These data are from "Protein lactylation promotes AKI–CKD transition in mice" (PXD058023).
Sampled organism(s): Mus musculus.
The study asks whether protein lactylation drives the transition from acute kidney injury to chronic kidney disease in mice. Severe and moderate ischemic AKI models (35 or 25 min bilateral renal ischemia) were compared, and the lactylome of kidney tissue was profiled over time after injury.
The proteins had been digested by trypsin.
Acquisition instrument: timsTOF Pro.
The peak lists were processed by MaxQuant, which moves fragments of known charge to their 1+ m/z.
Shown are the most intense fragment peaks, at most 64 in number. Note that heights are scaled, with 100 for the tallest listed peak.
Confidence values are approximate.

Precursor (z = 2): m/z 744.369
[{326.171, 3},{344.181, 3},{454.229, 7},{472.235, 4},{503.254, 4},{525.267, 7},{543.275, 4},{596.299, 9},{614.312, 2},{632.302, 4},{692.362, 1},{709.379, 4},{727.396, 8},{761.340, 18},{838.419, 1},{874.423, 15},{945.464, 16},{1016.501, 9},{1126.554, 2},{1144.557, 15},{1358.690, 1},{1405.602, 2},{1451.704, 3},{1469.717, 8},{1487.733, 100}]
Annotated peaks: y4 (503.254), y5 +E (632.302), y6 +E (761.340), y7 +L (874.423), y8 +A (945.464), y9 +A (1016.501), y10 +Q (1144.557), y11 +K[hydroxyisobutyryl] (1358.690), b2 +EK[hydroxyisobutyryl] (344.181), b3 +Q (472.235), b4 +A (543.275), b5 +A (614.312), b6 +L (727.396), y10-H2O (1126.554), b2-H2O (326.171), b3-H2O (454.229), b4-H2O (525.267), b5-H2O (596.299), b6-H2O (709.379), precursor (1487.733)
Peptide: EK[hydroxyisobutyryl]QAALEEEQAR
Estimated confidence: 90%
Modifications: hydroxyisobutyrylation on K2
Chemical formula: C61H102N18O25
Intensity explained: 94%
From protein: Phosphatidylinositol-binding clathrin assembly protein (Picalm, Q7M6Y3)
Protein positions: 323-334
Precursor neutral mass: 1486.723 Da